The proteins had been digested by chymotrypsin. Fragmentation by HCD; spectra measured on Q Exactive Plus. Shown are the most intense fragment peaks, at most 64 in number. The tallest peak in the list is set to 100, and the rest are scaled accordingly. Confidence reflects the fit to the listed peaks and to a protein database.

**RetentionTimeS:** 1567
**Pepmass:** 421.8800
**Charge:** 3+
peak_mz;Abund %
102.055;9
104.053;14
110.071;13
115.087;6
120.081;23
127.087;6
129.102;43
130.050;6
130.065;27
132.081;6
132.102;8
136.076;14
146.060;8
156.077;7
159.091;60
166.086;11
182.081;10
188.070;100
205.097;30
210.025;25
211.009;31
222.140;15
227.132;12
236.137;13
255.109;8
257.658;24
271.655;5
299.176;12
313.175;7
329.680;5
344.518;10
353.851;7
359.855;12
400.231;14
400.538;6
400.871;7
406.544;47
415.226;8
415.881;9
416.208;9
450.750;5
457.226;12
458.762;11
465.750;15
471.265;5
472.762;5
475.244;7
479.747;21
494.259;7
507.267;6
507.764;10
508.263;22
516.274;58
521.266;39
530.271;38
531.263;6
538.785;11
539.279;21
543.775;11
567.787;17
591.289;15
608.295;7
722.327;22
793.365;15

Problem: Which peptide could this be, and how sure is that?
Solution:
- DRKAAMRETW (secure)

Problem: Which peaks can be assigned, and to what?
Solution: immonium E (102.055) | immonium M (104.053) | immonium W (159.091) | y1 (205.097) | b4-H2O 2+ (227.132) | b4 2+ (236.137) | b2-NH3 (255.109) | b5 2+ (271.655) | b3 (400.231) | b7 2+ (415.226) | parent-H2O 3+ (415.881) | parent-NH3 3+ (416.208) | b4 (471.265) | b8 2+ (479.747) | b9-H2O 2+ (521.266) | b9 2+ (530.271) | y4 (591.289) | y5 (722.327) | y6 (793.365)